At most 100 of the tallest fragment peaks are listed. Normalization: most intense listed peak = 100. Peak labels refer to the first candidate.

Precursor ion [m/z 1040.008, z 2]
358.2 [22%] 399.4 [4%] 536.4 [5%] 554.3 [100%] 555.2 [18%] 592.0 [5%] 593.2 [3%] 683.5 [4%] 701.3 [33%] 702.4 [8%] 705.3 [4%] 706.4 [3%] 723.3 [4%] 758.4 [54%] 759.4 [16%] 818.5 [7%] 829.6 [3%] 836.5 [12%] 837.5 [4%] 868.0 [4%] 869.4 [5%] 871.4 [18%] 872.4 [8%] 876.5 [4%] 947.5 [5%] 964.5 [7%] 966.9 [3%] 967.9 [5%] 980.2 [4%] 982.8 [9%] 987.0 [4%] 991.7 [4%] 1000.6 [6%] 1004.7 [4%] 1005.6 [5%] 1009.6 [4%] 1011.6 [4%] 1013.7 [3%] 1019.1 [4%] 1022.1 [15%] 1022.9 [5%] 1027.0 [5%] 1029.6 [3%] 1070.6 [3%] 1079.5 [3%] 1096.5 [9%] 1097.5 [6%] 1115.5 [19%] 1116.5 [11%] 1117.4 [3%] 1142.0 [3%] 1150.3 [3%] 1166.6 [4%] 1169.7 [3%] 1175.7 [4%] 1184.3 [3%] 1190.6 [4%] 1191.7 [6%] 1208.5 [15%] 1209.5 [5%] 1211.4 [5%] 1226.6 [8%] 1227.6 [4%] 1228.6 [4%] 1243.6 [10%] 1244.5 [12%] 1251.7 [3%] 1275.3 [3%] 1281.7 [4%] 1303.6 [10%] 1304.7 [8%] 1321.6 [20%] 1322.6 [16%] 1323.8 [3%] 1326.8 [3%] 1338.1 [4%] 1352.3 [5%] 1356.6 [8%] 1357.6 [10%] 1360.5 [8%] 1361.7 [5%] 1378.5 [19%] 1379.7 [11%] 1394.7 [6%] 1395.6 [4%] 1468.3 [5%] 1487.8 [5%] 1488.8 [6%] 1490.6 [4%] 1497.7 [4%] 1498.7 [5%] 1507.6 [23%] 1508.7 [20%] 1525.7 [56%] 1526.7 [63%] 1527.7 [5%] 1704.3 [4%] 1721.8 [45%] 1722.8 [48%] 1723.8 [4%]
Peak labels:
358.2,y3+
554.3,y5+
701.3,y6+
758.4,y7+
871.4,y8+
1000.6,y9+
1115.5,y10+
1243.6,y11+
1356.6,y12+
1487.8,y13+
869.4,y15++
982.8,y17++
723.3,b6+
836.5,b7+
964.5,b8+
1079.5,b9+
1208.5,b10+
1321.6,b11+
1378.5,b12+
1525.7,b13+
1721.8,b15+
1226.6,y11-NH3+
705.3,b6-H2O+
818.5,b7-H2O+
947.5,b8-NH3+
1303.6,b11-H2O+
1507.6,b13-H2O+
1497.7,a13+
555.2,y5+ isotope
702.4,y6+ isotope
759.4,y7+ isotope
837.5,b7+ isotope
872.4,y8+ isotope
1116.5,y10+ isotope
1209.5,b10+ isotope
1227.6,y11-NH3+ isotope
1304.7,b11-H2O+ isotope
1322.6,b11+ isotope
1379.7,b12+ isotope
1526.7,b13+ isotope
1722.8,b15+ isotope
Rank 1: DLLSYMLQDELGFPVTTH
Match confidence: 99%
Modified residues: none; Chemical formula: C94H143N21O30S; Intensity explained: 72%; Backbone bonds with an ion: 12 of 17; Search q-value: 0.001

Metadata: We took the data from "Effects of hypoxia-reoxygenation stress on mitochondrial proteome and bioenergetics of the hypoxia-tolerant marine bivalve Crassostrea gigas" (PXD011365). The sample was taken from Magallana gigas. Experimental condition: material: gill mitochondria; extract: phosphoprotein-enriched mitochondrial proteins. The proteins underwent trypsin digestion. Low-resolution MS/MS; allow 0.5 m/z on fragment masses.